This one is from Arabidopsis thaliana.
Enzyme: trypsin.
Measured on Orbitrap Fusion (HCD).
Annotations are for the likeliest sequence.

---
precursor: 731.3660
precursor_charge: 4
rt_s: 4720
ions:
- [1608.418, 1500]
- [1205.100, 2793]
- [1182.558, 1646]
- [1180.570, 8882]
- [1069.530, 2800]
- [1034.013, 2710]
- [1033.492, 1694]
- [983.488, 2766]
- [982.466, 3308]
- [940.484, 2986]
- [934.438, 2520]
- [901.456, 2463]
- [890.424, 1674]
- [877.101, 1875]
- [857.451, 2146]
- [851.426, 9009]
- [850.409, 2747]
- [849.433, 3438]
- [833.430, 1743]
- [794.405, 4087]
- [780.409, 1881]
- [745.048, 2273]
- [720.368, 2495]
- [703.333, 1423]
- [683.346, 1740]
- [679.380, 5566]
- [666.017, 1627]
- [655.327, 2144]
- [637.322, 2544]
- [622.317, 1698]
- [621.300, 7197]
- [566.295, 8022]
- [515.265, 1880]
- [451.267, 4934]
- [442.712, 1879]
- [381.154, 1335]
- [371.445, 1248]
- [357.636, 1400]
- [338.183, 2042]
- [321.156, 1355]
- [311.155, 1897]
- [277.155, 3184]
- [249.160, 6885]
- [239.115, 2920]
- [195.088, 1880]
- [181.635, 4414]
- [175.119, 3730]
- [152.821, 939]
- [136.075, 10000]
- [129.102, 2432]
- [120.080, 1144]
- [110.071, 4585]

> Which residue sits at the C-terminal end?
R = arginine.

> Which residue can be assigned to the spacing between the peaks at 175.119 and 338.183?
The residue mass of tyrosine (Y) is 163.063, which matches the gap of 163.064.

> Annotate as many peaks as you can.
m/z 175.119: y(1) +R
m/z 338.183: y(2) +Y
m/z 451.267: y(3) +L
m/z 566.295: y(4) +D
m/z 679.380: y(5) +I
m/z 794.405: y(6) +D
m/z 851.426: y(7) +G
m/z 982.466: y(8) +M
m/z 1180.570: y(10) +PT
m/z 901.456: y(15)^2
m/z 1033.492: y(17)^2 +TY
m/z 277.155: b(2) +YI
m/z 515.265: b(4) +TH
m/z 857.451: b(8)
m/z 321.156: y(2)-17
m/z 655.327: b(6)-18
m/z 940.484: b(9)-18
m/z 249.160: a(2)
m/z 195.088: int HG
m/z 239.115: int TH
m/z 381.154: int NEH
m/z 110.071: imm(H)
m/z 136.075: imm(Y)

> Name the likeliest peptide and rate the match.
* YITHGTIATYNEHLKPTMGDIDLYR, 0.99

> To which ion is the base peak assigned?
You are looking at imm(Y) at m/z 136.075, which corresponds to the immonium ion of tyrosine.

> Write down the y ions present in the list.
y1, y2, y3, y4, y5, y6, y7, y8, y10, y15 and y17.